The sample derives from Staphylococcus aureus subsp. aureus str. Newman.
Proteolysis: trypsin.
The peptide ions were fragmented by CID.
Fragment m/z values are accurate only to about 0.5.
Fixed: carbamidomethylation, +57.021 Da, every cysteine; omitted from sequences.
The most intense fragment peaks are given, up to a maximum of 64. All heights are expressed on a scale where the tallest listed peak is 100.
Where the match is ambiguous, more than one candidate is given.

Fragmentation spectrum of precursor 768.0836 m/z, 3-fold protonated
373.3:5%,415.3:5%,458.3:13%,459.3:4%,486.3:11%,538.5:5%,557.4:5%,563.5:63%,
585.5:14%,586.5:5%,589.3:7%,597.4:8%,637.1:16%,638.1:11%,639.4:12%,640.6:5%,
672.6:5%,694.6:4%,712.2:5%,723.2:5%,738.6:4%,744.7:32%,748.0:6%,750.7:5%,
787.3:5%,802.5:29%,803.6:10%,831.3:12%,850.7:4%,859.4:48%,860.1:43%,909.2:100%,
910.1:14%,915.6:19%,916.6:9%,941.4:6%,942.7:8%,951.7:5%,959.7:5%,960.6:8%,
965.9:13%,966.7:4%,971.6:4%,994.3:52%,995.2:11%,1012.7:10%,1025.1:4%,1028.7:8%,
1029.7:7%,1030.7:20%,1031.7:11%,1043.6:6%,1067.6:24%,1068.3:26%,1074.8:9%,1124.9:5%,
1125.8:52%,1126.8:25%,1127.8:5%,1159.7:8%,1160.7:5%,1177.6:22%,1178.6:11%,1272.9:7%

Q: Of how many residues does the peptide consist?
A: Number of residues: 21.

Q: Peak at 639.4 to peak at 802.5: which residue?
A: The gap amounts to 163.1; the matching residue is tyrosine (Y) at residue mass 163.1.

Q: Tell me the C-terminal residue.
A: K (lysine).

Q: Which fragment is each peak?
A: 538.5: y4 | 639.4: y5 +T | 802.5: y6 +Y | 915.6: y7 +L | 1028.7: y8 +L | 1125.8: y9 +P | 563.5: y9²⁺ | 1272.9: y10 +F | 637.1: y10²⁺ | 672.6: y11²⁺ +A | 723.2: y12²⁺ +T | 831.3: y14²⁺ +SE | 859.4: y15²⁺ +G | 909.2: y16²⁺ +V | 965.9: y17²⁺ +I | 994.3: y18²⁺ +G | 1067.6: y19²⁺ +F | 744.7: y20³⁺ +P | 373.3: b4 | 486.3: b5 +I | 585.5: b6 +V | 1030.7: b11 | 1177.6: b12 +F | 589.3: b12²⁺ | 694.6: b14²⁺ +PL | 951.7: b18²⁺ | 1025.1: b19²⁺ +F | 1074.8: b20²⁺ +V | 1159.7: b12-H2O | 557.4: a6 | 458.3: a5 or y7²⁺ | 586.5: b6 13C | 640.6: y5 13C | 803.6: y6 13C | 916.6: y7 13C | 1031.7: b11 13C | 1126.8: y9 13C | 1160.7: b12-H2O 13C | 1178.6: b12 13C

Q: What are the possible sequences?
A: APFGIVGSETAFPLLYTHFVK(+8), probability 0.99